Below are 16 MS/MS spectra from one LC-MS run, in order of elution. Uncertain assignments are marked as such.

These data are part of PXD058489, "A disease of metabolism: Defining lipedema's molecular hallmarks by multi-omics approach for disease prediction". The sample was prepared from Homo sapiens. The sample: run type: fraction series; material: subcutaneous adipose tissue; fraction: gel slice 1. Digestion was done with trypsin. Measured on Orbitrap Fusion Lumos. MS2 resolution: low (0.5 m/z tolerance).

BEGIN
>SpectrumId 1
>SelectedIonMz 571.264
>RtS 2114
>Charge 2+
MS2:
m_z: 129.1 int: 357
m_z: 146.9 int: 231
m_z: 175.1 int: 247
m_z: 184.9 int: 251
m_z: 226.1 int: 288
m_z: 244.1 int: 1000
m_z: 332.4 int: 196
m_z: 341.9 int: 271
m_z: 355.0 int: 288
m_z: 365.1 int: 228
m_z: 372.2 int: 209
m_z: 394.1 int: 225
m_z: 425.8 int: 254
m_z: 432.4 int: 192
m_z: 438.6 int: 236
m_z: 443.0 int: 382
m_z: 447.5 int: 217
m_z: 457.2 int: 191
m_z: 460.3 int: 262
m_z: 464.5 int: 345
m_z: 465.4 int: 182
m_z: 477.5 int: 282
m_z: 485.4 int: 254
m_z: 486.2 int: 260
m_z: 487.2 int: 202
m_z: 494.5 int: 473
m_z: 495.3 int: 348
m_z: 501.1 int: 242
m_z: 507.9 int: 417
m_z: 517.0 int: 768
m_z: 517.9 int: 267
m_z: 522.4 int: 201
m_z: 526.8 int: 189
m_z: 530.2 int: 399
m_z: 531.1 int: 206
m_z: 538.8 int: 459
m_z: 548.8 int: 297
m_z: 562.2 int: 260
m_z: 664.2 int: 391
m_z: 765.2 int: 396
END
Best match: QTM[Oxidation]TYEQPK (prob. 0.99)
Share of listed intensity explained: 27% | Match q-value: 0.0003 | Protein: Multimerin-1 (MMRN1, Q13201) | Observed mass: 1140.513 Da
Interpreted peaks: y1-H2O (129.1), y1 (146.9), y2-H2O (226.1), y2 (244.1), y3 (372.2), y4 (501.1), prec-H2O++ (562.2), y5 (664.2), y6 (765.2)

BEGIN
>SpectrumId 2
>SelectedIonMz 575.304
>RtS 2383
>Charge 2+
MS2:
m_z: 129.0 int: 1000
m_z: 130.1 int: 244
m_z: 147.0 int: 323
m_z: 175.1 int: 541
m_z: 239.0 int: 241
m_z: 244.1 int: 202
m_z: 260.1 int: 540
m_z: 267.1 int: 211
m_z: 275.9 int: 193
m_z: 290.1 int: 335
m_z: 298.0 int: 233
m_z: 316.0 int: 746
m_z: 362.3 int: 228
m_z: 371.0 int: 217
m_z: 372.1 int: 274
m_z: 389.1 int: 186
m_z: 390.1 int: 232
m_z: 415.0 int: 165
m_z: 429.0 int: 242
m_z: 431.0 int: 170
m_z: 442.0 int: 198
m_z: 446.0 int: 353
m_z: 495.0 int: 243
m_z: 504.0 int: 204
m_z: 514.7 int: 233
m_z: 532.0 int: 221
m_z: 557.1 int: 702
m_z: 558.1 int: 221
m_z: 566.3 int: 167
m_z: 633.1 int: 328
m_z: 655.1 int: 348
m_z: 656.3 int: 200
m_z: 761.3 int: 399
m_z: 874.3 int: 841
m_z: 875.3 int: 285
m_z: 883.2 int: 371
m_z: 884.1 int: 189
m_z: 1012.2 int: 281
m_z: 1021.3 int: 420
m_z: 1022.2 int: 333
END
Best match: KFLQENASGR (prob. 0.99)
Share of listed intensity explained: 35% | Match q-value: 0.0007 | Protein: E3 ubiquitin-protein ligase RNF123 (RNF123, Q5XPI4) | Observed mass: 1148.593 Da
Interpreted peaks: y1 (175.1), b2 (275.9), b3-H2O (371.0), b3-NH3 or y4-H2O (372.1), b3 (389.1), y4 (390.1), y5 (504.0), prec-H2O++ (566.3), y6 (633.1), y7 (761.3), y8 (874.3), y8 isotope (875.3), y9 (1021.3), y9 isotope (1022.2)

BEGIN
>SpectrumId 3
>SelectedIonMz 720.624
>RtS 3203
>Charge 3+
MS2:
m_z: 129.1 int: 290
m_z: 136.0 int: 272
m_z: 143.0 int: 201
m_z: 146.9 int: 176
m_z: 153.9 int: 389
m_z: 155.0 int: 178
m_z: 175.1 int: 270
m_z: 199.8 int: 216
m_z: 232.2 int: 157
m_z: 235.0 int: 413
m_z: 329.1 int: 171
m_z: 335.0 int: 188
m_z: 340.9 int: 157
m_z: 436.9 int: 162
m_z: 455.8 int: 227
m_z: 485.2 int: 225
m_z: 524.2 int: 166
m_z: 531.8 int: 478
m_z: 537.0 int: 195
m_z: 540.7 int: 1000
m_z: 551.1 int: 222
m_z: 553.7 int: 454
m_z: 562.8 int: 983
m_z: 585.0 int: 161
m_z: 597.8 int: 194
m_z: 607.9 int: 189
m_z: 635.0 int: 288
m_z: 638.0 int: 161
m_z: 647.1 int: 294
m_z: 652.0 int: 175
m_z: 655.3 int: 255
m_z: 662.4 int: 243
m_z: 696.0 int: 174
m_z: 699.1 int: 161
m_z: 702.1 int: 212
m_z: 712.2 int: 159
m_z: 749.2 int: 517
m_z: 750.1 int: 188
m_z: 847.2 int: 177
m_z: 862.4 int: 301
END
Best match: SM[Oxidation]SDPDQDFDKEPDSDSTK (prob. 0.90)
Share of listed intensity explained: 26% | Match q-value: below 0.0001 | Protein: Serine/threonine-protein kinase MRCK beta (CDC42BPB, Q9Y5S2) | Observed mass: 2158.850 Da
Interpreted peaks: y1-H2O (129.1), y1 (146.9), b2 (235.0), y3 (335.0), b4 (436.9), y5 (537.0), y11++ (635.0), y6 (652.0), y7 (749.2), y7 isotope (750.1), y15++ (862.4)

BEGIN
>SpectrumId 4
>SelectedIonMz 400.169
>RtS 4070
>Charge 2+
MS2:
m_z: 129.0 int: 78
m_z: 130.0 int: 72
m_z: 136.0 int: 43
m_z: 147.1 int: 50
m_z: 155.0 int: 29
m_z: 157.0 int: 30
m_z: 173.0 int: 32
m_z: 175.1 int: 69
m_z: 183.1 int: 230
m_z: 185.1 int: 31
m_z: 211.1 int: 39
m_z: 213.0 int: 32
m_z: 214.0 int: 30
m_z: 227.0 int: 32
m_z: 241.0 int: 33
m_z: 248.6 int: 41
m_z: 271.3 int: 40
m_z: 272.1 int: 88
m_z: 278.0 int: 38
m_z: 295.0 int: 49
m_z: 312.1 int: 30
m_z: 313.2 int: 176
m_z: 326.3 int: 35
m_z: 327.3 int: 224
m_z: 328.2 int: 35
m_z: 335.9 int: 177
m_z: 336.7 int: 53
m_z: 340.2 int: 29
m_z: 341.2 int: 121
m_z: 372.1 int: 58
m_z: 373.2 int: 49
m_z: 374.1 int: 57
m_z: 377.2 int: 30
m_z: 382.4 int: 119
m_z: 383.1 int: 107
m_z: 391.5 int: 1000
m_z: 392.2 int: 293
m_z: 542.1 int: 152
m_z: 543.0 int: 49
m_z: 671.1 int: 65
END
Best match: GAFDDM[Oxidation]K (prob. 0.85); none of these (prob. 0.15)
Share of listed intensity explained: 32% | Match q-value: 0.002 | Protein: Slit homolog 1 protein (SLIT1, O75093) | Observed mass: 798.323 Da
Interpreted peaks: y1 (147.1), y5-H2O++ (327.3), prec-H2O++ (391.5)

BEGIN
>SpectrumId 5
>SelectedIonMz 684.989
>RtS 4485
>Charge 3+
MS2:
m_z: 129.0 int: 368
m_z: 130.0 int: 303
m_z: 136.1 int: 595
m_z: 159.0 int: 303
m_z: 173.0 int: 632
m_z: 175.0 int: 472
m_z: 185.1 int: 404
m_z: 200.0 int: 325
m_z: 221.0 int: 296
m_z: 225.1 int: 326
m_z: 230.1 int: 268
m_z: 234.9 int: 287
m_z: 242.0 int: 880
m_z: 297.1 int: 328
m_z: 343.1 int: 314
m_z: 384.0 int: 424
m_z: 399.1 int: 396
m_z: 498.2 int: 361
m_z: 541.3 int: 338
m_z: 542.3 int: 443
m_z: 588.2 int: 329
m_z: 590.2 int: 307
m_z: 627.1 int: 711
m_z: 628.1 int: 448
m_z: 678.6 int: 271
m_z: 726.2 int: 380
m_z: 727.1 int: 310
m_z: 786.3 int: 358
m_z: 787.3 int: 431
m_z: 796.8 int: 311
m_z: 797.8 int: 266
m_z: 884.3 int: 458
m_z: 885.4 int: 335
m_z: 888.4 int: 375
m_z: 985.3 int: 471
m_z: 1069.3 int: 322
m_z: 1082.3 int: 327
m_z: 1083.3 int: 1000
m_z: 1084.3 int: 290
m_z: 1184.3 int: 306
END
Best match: IQVSM[Oxidation]M[Oxidation]FDGQSAVEVHSR (prob. 0.99)
Share of listed intensity explained: 31% | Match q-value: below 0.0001 | Protein: Laminin subunit alpha-4 (LAMA4, Q16363) | Observed mass: 2051.945 Da
Interpreted peaks: y1 (175.0), y3++ (200.0), b2 (242.0), y3 (399.1), y4 (498.2), y5 (627.1), y6 (726.2), y8 (884.3), y8 isotope (885.4), y10 (1069.3), y11 (1184.3)

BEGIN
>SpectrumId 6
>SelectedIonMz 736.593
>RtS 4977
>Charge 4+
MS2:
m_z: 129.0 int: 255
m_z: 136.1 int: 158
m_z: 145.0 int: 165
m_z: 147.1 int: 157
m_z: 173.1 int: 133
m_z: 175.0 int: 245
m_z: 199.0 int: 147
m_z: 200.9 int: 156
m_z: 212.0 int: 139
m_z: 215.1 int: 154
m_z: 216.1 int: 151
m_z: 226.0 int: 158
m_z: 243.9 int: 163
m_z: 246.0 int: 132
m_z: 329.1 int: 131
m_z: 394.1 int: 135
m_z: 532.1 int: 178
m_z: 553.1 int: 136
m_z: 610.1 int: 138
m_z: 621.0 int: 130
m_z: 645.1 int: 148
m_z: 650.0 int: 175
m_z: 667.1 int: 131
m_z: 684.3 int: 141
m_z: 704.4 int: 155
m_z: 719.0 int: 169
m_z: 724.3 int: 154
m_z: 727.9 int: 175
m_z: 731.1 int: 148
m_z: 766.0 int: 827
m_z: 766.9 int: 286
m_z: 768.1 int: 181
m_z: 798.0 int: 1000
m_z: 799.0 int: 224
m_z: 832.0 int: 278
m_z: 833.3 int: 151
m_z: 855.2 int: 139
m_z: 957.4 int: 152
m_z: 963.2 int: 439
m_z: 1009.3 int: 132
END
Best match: SGASGPENFQVGSMPPAQQQITSGQM[Oxidation]HR (prob. 0.90)
Share of listed intensity explained: 19% | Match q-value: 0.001 | Protein: Talin-1 (TLN1, Q9Y490) | Observed mass: 2942.343 Da
Interpreted peaks: b2 (145.0), y1 (175.0), y6 (731.1), y14++ (798.0)

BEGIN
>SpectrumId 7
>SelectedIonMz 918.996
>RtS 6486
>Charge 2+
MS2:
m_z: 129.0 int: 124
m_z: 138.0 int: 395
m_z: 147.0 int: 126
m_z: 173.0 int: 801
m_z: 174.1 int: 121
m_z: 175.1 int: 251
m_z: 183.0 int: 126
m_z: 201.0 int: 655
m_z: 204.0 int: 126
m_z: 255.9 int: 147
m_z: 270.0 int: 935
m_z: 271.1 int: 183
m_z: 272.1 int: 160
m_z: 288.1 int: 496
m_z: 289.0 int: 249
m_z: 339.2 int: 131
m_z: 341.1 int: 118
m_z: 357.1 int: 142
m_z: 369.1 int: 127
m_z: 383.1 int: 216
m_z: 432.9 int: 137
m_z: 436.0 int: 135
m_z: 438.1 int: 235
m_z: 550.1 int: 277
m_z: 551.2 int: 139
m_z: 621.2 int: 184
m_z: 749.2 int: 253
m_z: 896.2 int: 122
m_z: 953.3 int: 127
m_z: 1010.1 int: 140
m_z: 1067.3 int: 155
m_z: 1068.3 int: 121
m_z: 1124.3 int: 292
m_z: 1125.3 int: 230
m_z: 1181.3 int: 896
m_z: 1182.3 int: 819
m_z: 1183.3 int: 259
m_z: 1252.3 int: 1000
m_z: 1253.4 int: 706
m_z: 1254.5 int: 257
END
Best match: EAGVVAQARSVLAWHSR (prob. 0.90)
Share of listed intensity explained: 48% | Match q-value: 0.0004 | Protein: NAD-capped RNA hydrolase NUDT12 (NUDT12, Q9BQG2) | Observed mass: 1835.977 Da
Interpreted peaks: a2 (173.0), y1 (175.1), b2-H2O (183.0), b2 (201.0), b4-H2O (339.2), b4 (357.1), b5-H2O (438.1), b12 (1181.3), b12 isotope (1182.3), b13 (1252.3), b13 isotope (1253.4)

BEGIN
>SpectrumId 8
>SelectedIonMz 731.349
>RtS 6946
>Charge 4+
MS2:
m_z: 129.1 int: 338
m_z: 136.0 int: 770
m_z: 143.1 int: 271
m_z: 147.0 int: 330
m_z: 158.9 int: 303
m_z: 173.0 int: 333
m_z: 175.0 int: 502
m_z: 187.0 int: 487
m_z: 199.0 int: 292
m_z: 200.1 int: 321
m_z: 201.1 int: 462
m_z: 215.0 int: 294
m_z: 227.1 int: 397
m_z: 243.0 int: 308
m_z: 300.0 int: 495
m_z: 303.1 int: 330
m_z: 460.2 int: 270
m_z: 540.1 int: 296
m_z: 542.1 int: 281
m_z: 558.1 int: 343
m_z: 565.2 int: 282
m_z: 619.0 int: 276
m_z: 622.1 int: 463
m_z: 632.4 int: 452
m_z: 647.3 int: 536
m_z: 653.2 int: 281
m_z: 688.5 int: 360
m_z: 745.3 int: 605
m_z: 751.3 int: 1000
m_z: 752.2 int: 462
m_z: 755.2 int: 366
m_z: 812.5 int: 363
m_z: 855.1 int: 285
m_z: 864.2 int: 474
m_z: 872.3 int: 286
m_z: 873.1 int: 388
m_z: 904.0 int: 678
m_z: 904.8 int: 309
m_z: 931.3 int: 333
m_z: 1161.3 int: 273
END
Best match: EELGELFAQVPSM[Oxidation]GEEGGDADLSIEKR (prob. 0.90)
Share of listed intensity explained: 36% | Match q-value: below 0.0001 | Protein: Spectrin beta chain, erythrocytic (SPTB, P11277) | Observed mass: 2921.367 Da
Interpreted peaks: y1 (175.0), b4++ (215.0), y2 (303.1), b5-H2O (540.1), b5 (558.1), y5 (632.4), b6-H2O (653.2), y6 (745.3), y21+++ (751.3), y16++ (855.1), b8-NH3 (872.3), y17++ (904.0), y8 (931.3)

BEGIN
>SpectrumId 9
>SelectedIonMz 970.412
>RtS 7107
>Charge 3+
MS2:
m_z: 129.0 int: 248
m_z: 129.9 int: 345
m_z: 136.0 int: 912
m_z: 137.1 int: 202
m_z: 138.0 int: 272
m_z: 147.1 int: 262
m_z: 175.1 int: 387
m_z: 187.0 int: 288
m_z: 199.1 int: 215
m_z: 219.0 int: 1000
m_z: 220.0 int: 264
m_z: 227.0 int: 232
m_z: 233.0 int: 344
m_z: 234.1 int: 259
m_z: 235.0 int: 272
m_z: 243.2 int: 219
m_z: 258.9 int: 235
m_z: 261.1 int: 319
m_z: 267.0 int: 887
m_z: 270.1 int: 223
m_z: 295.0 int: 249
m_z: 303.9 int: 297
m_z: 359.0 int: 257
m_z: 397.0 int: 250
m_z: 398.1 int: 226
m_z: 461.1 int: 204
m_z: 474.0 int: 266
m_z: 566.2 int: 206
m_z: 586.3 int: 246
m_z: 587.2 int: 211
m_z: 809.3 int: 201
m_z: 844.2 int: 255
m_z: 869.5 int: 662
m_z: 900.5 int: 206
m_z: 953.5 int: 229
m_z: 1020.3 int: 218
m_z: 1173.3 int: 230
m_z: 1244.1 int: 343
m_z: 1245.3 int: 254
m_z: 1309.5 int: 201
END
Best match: YMEEMADTADAIEM[Oxidation]ATLDKEMAEER (prob. 0.20); YMEEM[Oxidation]ADTADAIEMATLDKEMAEER (prob. 0.20); YMEEMADTADAIEMATLDKEM[Oxidation]AEER (prob. 0.15); none of these (prob. 0.45)
Same sequence; the site is what is uncertain.
Observed mass: 2908.214 Da
Interpreted peaks for the first candidate: imm. Y (136.0), y1 (175.1), a2 (267.0), b2 (295.0), y2 (303.9), b14++ (809.3), y18++ (1020.3)

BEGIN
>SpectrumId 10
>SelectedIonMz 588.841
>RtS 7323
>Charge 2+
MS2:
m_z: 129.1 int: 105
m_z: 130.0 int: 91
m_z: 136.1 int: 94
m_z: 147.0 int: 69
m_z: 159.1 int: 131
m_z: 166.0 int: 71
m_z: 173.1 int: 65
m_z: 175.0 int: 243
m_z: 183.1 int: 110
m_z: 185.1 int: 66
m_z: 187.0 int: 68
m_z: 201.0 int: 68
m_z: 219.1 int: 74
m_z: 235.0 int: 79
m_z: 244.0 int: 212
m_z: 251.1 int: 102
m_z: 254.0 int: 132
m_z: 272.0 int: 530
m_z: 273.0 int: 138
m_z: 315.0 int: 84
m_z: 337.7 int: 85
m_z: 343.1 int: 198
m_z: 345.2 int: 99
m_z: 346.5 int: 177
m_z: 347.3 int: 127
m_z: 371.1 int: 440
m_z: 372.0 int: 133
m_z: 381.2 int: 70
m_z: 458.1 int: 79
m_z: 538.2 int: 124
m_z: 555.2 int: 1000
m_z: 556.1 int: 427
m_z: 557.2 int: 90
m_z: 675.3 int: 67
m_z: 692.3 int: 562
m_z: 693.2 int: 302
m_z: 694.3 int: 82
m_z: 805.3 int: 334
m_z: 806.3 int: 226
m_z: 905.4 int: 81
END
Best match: LSVAIAFVGGSR (prob. 0.65); LSAVIAFVGGSR (prob. 0.25)
The order of two neighbouring residues is in doubt.
Observed mass: 1175.667 Da
Interpreted peaks for the first candidate: a2 (173.1), y1 (175.0), b2-H2O (183.1), b2 (201.0), y2-H2O (244.0), a3 (272.0), a4 (343.1), b4 (371.1), b4 isotope (372.0), y5-NH3 (458.1), b6 (555.2), b6 isotope (556.1), y7-H2O (675.3), y7 (693.2), y7 isotope (694.3)

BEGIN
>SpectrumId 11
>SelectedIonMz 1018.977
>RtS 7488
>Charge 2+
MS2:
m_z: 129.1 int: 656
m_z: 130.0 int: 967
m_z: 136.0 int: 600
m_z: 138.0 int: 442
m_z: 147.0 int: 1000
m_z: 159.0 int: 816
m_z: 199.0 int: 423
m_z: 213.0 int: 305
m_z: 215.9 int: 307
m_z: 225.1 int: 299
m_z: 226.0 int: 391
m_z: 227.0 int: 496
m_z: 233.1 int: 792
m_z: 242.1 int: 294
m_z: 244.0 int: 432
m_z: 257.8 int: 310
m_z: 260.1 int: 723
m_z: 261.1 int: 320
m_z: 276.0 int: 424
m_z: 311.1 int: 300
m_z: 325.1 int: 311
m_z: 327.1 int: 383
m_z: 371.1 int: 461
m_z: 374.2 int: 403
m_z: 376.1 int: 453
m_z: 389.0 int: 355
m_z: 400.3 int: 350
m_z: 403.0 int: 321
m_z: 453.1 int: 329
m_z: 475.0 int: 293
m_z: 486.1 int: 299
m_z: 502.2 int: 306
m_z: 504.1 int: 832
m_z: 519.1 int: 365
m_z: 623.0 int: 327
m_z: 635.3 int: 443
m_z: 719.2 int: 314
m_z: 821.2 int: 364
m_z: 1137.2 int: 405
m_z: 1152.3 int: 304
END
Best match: LFQDM[Oxidation]LHSIDWMDEIK (prob. 0.85); none of these (prob. 0.15)
Share of listed intensity explained: 36% | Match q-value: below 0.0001 | Protein: Spectrin beta chain, erythrocytic (SPTB, P11277) | Observed mass: 2035.939 Da
Interpreted peaks: y1 (147.0), imm. W (159.0), a2 (233.1), y2-H2O (242.1), y2 (260.1), b3-H2O (371.1), b3 or y3 (389.0), b4-H2O or y4-H2O (486.1), y4 or b4 (504.1), y5 (635.3), y6 (821.2)

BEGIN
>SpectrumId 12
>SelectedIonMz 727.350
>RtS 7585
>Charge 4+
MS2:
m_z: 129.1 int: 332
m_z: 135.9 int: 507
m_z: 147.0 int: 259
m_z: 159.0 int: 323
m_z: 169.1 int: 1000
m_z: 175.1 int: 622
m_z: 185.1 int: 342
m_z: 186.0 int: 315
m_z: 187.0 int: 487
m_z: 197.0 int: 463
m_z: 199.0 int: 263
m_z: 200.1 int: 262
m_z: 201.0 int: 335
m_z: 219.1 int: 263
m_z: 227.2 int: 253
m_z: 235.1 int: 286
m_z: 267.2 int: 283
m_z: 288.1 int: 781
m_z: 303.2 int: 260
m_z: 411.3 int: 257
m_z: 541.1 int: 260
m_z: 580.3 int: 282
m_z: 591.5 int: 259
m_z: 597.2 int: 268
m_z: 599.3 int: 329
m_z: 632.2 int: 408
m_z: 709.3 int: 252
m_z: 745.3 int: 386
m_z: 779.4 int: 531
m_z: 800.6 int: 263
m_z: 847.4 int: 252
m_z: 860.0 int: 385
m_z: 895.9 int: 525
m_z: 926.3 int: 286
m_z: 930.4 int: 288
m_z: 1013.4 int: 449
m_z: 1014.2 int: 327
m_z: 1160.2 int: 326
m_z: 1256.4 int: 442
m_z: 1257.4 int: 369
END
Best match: EELGELFAQVPSMGEEGGDADLSIEKR (prob. 0.90)
Share of listed intensity explained: 24% | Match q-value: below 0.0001 | Protein: Spectrin beta chain, erythrocytic (SPTB, P11277) | Observed mass: 2905.371 Da
Interpreted peaks: y1 (175.1), y2 (303.2), b5-NH3 (541.1), y5 (632.2), y6 (745.3), b15-H2O++ (800.6), y16++ (847.4), y17++ (895.9), y26+++ (926.3), y11 (1160.2)

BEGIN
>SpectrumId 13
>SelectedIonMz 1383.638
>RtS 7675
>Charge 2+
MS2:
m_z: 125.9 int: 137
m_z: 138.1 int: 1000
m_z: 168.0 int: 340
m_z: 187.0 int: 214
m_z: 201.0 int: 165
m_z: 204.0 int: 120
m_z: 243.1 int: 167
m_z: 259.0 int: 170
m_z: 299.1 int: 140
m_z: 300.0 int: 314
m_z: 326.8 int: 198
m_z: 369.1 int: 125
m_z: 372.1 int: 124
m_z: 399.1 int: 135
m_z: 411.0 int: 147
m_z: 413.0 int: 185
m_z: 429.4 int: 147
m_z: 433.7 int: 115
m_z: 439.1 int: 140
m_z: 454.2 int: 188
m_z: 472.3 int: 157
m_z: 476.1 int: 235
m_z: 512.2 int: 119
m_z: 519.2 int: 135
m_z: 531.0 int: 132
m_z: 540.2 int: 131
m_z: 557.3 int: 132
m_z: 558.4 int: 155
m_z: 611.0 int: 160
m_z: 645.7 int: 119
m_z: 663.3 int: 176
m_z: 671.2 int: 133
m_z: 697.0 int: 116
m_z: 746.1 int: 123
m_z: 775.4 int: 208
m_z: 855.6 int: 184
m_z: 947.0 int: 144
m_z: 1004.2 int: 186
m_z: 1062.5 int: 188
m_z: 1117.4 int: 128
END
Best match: EELGELFAQVPSM[Oxidation]GEEGGDADLSIEK (prob. 0.90)
Share of listed intensity explained: 20% | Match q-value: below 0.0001 | Protein: Spectrin beta chain, erythrocytic (SPTB, P11277) | Observed mass: 2765.261 Da
Interpreted peaks: b2 (259.0), b3 (372.1), b4-H2O (411.0), y4 (476.1), b5-H2O (540.2), b5 (558.4), b6 (671.2), y7 (775.4), y10 (1004.2)

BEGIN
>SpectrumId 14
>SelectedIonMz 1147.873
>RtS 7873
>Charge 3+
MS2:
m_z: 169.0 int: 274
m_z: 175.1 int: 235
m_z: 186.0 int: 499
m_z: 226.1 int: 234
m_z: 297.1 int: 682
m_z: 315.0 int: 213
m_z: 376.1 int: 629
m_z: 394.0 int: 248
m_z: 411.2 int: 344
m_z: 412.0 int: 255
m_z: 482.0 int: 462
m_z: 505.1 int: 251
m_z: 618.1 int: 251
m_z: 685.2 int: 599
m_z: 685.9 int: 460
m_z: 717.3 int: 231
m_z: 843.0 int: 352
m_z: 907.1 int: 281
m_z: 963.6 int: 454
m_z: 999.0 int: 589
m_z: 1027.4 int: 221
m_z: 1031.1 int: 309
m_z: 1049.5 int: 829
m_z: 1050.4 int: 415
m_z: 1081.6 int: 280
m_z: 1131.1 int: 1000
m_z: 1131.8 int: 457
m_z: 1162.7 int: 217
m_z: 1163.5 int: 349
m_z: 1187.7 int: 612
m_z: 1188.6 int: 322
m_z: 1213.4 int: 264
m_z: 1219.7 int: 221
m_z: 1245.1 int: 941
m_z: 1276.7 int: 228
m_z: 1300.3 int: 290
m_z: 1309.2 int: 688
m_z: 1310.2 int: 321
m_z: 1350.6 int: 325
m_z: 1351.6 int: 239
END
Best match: EGQNANM[Oxidation]ENLYTALQSIDRGEIVNM[Oxidation]LEGSGR (prob. 0.90)
Share of listed intensity explained: 28% | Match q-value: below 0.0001 | Protein: Ankyrin-1 (ANK1, P16157) | Observed mass: 3440.597 Da
Interpreted peaks: b2-H2O (169.0), y1 (175.1), b3-H2O (297.1), b3 (315.0), y4 (376.1), b4-H2O (411.2), y5 (505.1), y6 (618.1), y13++ (717.3), y19++ (1031.1), y20++ (1081.6), y21++ (1163.5), y22++ (1219.7), y23++ (1276.7)

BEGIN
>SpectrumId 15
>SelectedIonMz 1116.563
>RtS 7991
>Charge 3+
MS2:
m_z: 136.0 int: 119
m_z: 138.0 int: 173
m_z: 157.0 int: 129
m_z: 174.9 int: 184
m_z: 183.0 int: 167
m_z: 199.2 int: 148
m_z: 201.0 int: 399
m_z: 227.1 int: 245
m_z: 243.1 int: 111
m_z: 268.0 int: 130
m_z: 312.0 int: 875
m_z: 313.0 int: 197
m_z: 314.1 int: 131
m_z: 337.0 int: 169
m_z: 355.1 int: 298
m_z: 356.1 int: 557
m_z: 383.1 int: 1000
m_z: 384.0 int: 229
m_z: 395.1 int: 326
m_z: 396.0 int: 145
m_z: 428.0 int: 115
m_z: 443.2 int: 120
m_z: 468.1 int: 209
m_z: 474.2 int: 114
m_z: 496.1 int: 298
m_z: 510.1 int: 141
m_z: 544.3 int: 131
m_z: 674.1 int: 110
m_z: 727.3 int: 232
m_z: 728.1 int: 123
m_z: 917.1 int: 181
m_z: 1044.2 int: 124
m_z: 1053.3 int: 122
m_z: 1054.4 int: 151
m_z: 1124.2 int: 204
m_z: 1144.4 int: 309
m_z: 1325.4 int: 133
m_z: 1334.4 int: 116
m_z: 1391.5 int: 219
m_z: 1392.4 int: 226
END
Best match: [Gln->pyro-Glu]-QAEAILSNQEYTLAHLEPPDSLEAAEAGIRK (prob. 0.90)
Share of listed intensity explained: 46% | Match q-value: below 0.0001 | Protein: Spectrin beta chain, erythrocytic (SPTB, P11277) | Observed mass: 3346.667 Da
Interpreted peaks: imm. Y (136.0), b2 (183.0), b3 (312.0), y6++ (337.0), a4 (355.1), b4 (383.1), b4 isotope (384.0), a5 (468.1), b5 (496.1), y5 (544.3), y7-NH3 or y14++ (727.3), y17++ (917.1), y11 (1144.4)

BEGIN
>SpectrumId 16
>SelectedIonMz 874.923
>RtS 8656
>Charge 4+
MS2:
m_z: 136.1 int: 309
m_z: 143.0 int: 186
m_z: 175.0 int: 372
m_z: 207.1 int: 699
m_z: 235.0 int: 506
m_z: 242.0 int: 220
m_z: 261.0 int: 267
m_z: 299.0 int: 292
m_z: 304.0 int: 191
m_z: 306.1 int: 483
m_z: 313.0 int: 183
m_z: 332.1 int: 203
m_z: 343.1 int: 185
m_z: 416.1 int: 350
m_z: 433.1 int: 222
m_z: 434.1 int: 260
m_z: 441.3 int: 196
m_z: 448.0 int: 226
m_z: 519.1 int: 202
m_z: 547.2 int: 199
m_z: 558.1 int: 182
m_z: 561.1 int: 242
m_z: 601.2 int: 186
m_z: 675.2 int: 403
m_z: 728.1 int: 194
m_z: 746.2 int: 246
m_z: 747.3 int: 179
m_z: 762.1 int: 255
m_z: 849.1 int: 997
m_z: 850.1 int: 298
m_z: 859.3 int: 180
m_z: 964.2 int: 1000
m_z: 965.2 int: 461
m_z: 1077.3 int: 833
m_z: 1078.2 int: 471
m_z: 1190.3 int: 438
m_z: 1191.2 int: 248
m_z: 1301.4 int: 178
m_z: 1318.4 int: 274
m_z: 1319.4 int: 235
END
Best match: SFAAGIQALGGTNINDAM[Oxidation]LM[Oxidation]AVQLLDSSNQEER (prob. 0.99)
Share of listed intensity explained: 77% | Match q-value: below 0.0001 | Protein: Inter-alpha-trypsin inhibitor heavy chain H4 (ITIH4, Q14624) | Observed mass: 3495.663 Da
Interpreted peaks: y1 (175.0), a2 (207.1), b2 (235.0), y2 (304.0), b3 (306.1), b5-H2O or y3-NH3 (416.1), y3 (433.1), b5 (434.1), a6 (519.1), b6 (547.2), y4 (561.1), y5 or b7 (675.2), b8-H2O (728.1), b8 (746.2), y6 (762.1), y7 (849.1), y7 isotope (850.1), b9 (859.3), y8 (964.2), y8 isotope (965.2), y9 (1077.3), y9 isotope (1078.2), y10 (1190.3), y10 isotope (1191.2), b14 or y11-NH3 (1301.4), y11 (1318.4)